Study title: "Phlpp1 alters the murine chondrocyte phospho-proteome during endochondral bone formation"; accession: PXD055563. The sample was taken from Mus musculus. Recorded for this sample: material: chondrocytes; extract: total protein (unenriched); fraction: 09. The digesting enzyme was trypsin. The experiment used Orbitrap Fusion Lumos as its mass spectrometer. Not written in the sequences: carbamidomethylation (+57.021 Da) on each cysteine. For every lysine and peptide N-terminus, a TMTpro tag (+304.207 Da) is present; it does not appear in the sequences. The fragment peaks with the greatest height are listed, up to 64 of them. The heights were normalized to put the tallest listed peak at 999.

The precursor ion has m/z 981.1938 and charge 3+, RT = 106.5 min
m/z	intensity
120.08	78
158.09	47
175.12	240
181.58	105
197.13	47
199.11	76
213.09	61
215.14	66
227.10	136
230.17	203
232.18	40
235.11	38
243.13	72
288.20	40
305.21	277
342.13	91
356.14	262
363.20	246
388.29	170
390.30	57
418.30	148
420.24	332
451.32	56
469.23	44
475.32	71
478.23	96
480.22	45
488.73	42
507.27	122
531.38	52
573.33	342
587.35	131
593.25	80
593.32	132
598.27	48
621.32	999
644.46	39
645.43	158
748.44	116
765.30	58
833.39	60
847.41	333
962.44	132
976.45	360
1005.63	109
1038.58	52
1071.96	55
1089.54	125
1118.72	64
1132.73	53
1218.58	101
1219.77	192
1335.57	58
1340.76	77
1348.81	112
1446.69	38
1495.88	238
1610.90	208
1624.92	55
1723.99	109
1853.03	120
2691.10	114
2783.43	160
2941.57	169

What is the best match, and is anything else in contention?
{"DSNPEEIEIDFETLKPSTLR": "almost certain, 99%"}

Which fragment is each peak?
mz,ion
621.32,b(3)
976.45,b(6)
573.33,y(5)
847.41,b(5)
420.24,b(1)
305.21,cleaved tag
356.14,internal-PEE
175.12,y(1)
1495.88,y(10)
1610.90,y(11)
1219.77,y(8)
2941.57,p
227.10,internal-PE
593.32,a(3)
1089.54,b(7)
507.27,b(2)
1853.03,y(13)
748.44,y(10)++
1348.81,y(9)
1005.63,y(6)
1723.99,y(12)
1218.58,b(8)
120.08,imm. F
199.11,internal-PE-CO
243.13,internal-EI
215.14,internal-TL
1118.72,y(7)
598.27,internal-PEEIE
197.13,internal-TL-H2O
158.09,y(1)-NH3
469.23,internal-PEEI
288.20,y(2)
1446.69,b(10)